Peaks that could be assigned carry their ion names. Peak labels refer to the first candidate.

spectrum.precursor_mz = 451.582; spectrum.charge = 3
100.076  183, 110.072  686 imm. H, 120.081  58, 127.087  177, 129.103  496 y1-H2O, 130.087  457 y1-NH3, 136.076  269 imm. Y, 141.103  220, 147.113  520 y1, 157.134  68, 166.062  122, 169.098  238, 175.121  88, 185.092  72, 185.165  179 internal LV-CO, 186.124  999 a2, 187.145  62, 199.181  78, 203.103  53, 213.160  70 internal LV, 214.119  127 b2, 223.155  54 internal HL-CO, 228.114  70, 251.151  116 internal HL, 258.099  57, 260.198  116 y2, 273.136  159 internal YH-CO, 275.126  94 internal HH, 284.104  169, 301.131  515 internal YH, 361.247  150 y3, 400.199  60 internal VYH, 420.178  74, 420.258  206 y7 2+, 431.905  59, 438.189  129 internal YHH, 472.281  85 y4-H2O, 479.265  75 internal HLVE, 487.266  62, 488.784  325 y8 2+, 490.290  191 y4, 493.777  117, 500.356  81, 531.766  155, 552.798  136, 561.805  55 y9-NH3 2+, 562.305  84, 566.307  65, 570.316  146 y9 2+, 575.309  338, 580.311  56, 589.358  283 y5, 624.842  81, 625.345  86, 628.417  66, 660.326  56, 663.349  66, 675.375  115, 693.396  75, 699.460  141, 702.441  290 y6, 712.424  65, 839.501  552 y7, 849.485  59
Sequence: NVYHHLVETLK
Confidence in the match: 99%
Not ruled out: none
Mods: none
Bonds covered: 9 of 10
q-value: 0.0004
Source protein: Glutathione hydrolase 5 proenzyme (GGT5, P36269)
Termini: one end was not made by the enzyme
Residues whose order the peaks leave open: N1-V2

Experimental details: Sample organism: Homo sapiens. Sample conditions: material: brain tumor tissue; clinical group: meningioma. The proteins were cleaved with trypsin. Spectra from Q Exactive, fragmentation method HCD.